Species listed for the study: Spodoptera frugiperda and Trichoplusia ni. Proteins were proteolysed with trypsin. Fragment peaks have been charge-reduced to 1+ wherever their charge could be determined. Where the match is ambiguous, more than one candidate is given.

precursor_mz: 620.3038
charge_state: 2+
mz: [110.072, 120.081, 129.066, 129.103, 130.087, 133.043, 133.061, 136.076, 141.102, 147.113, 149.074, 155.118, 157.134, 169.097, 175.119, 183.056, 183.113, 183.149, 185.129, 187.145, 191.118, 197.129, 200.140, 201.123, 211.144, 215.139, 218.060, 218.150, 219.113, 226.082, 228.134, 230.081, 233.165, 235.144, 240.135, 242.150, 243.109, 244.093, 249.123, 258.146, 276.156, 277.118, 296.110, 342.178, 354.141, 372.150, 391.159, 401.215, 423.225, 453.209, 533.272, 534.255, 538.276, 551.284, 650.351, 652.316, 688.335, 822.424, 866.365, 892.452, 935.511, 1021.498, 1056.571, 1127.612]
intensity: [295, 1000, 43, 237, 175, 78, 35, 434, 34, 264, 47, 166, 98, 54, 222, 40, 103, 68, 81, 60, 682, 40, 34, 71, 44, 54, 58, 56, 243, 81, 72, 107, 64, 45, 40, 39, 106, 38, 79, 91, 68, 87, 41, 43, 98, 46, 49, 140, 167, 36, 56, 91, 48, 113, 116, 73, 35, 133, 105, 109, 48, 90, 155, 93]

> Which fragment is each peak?
147.113 y1 | 276.156 y2 | 423.225 y3 | 551.284 y4 | 650.351 y5 | 892.452 y7 | 1021.498 y8 | 219.113 b2 | 129.103 y1-H2O | 130.087 y1-NH3 | 258.146 y2-H2O | 533.272 y4-H2O | 534.255 y4-NH3 | 191.118 a2 | 200.140 int(QV-CO) | 226.082 int(EN-H2O) | 228.134 int(QV) | 243.109 int(NQ) | 244.093 int(EN) | 249.123 int(FE-CO) | 277.118 int(FE) | 342.178 int(NQV) | 354.141 int(ENQ-H2O) | 372.150 int(ENQ) | 391.159 int(FEN) | 120.081 immonium F

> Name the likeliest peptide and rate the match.
AFENQVQFEK
Reliability: almost certain, 99%

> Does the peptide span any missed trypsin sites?
Missed cleavages: none.

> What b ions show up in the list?
b2.